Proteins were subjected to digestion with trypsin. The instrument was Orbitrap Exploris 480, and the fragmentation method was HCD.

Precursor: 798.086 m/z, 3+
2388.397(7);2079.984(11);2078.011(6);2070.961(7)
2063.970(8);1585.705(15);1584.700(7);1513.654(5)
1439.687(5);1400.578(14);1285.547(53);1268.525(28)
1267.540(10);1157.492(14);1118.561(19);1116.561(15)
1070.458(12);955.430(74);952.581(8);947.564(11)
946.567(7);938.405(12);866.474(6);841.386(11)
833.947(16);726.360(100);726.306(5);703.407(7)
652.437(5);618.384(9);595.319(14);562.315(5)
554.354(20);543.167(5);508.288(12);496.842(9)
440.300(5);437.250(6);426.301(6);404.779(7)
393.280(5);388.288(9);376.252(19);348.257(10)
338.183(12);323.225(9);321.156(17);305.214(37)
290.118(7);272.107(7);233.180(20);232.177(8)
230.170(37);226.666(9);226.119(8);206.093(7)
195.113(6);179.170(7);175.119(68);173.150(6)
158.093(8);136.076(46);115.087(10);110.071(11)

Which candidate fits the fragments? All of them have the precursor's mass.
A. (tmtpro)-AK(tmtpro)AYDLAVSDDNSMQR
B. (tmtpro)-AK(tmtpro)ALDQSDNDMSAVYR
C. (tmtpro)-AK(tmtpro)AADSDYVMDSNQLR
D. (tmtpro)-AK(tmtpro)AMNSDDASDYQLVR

B, i.e. (tmtpro)-AK(tmtpro)ALDQSDNDMSAVYR. Ion matches (b and y): 6 for A, 21 for B, 6 for C and 6 for D.

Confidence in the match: 0.99
Interpreted peaks: {"immonium Y": 136.08, "y1-NH3": 158.09, "y1": 175.12, "int(MSA-H2O)": 272.11, "int(MSA)": 290.12, "cleaved tag": 305.21, "y2-NH3": 321.16, "y2": 338.18, "a1": 348.26, "b1": 376.25, "b2 2+": 404.78, "y3": 437.25, "b3 2+": 440.30, "b4 2+": 496.84, "y4": 508.29, "b5 2+": 554.35, "y5": 595.32, "b6 2+": 618.38, "y6": 726.36, "b10 2+": 833.95, "y7": 841.39, "y8-NH3": 938.41, "y8": 955.43, "y9": 1070.46, "y10": 1157.49, "y11-H2O": 1267.54, "y11-NH3": 1268.53, "y11": 1285.55, "y12": 1400.58, "y13": 1513.65, "y14": 1584.70}